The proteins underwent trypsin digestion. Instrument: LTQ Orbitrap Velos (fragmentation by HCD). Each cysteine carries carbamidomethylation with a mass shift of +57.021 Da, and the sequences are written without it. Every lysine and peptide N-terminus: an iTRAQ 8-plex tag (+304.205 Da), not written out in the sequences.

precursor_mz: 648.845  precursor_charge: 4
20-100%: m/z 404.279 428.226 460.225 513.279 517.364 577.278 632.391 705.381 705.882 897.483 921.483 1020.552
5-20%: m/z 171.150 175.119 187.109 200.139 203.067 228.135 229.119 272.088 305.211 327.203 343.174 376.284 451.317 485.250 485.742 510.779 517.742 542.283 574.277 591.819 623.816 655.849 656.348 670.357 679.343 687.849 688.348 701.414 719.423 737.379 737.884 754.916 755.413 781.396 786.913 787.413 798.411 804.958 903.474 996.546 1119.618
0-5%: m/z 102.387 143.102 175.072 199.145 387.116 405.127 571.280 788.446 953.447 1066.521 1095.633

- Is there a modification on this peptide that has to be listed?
  Yes (oxidation on M18).

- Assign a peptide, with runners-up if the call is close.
  VIDSSDVVVQVLDARDPM[Oxidation]GTR
Posterior probability: 0.99

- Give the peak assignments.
  y1 175.119, y5 577.278, y8++ 460.225, y9++ 517.742, y10++ 574.277, y11++ 623.816, y12++ 687.849, y13++ 737.379, y14++ 786.913, b1 404.279, b2 517.364, b3 632.391, b4 719.423, b6 921.483, b7 1020.552, b8 1119.618, y5-CH4SO 513.279, y8-CH4SO++ 428.226, y9-CH4SO++ 485.742, y10-CH4SO++ 542.283, y11-CH4SO++ 591.819, y12-CH4SO++ 655.849, y12-NH3++ 679.343, y13-CH4SO++ 705.381, y14-CH4SO++ 754.916, b4-H2O 701.414, b5-H2O 788.446, b6-H2O 903.474, a1 376.284, internal VV-CO 171.150, internal SS 175.072, internal VV 199.145, internal VQ-CO 200.139, internal DS 203.067, internal VQ 228.135, internal ID 229.119, internal VVQ 327.203, internal DAR 343.174, internal DSSD 405.127, whole tag 305.211, y12-CH4SO++ iso1 656.348, y12++ iso1 688.348, y13-CH4SO++ iso1 705.882, y13++ iso1 737.884, y14-CH4SO++ iso1 755.413, y14++ iso1 787.413

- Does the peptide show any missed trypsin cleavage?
  Yes; the enzyme missed 1, after R15.

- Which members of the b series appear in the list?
  b1, b2, b3, b4, b6, b7 and b8.

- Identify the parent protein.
  Nucleolar GTP-binding protein 2 (Gnl2, F7ENI9, Rattus norvegicus), residues 213 to 233.

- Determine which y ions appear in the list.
  y1, y5, y8, y9, y10, y11, y12, y13 and y14.